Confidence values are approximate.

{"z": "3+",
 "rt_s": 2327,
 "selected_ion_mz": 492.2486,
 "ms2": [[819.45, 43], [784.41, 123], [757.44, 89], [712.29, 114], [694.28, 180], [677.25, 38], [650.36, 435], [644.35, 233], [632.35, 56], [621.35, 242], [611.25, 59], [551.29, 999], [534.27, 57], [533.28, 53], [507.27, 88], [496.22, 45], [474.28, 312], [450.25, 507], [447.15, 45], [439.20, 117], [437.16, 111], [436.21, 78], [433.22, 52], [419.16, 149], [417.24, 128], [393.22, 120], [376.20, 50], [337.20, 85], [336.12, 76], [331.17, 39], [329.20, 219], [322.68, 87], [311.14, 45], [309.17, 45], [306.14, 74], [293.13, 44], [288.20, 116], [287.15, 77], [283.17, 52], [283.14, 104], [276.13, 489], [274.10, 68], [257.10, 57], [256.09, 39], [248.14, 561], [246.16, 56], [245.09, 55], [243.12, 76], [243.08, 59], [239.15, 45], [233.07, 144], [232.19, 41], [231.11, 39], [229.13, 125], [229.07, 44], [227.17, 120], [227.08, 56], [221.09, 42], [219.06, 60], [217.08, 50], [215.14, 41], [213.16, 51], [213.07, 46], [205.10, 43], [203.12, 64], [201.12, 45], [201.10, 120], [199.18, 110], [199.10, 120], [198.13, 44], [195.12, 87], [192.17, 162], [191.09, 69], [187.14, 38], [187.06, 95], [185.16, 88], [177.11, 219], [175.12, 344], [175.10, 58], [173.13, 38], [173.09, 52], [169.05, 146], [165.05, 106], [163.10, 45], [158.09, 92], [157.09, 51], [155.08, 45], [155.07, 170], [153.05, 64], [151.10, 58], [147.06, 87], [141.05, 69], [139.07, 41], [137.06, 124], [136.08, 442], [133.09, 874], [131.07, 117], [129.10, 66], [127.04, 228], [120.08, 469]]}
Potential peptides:
* (cam)-AFYGDTLVTGFAR [0.70]
Measured neutral mass: 1473.724 Da
Ions assigned: 120.08 (immonium F) | 136.08 (immonium Y) | 158.09 (y1-NH3+) | 173.13 (internal-VT-CO) | 175.12 (y1+) | 185.16 (internal-LV-CO) | 187.14 (internal-TL-CO) | 201.12 (internal-VT) | 205.10 (internal-GF) | 213.16 (internal-LV) | 215.14 (internal-TL) | 217.08 (internal-DT) | 221.09 (internal-YG) | 229.13 (y2-NH3+) | 246.16 (y2+) | 248.14 (a2+) | 256.09 (internal-GDT-H2O) | 274.10 (internal-GDT) | 276.13 (b2+) | 283.14 (internal-FY-CO) | 306.14 (internal-TGF) | 311.14 (internal-FY) | 336.12 (internal-YGD) | 376.20 (y3-NH3+) | 393.22 (y3+) | 433.22 (y4-NH3+) | 437.16 (internal-YGDT) | 439.20 (b3+) | 450.25 (y4+) | 496.22 (b4+) | 533.28 (y5-H2O+) | 534.27 (y5-NH3+) | 551.29 (y5+) | 611.25 (b5+) | 632.35 (y6-H2O+) | 650.36 (y6+) | 694.28 (b6-H2O+) | 712.29 (b6+)

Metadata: Sample source (organism): Homo sapiens. Proteins were cut into peptides with trypsin. These are HCD spectra acquired on LTQ Orbitrap Elite.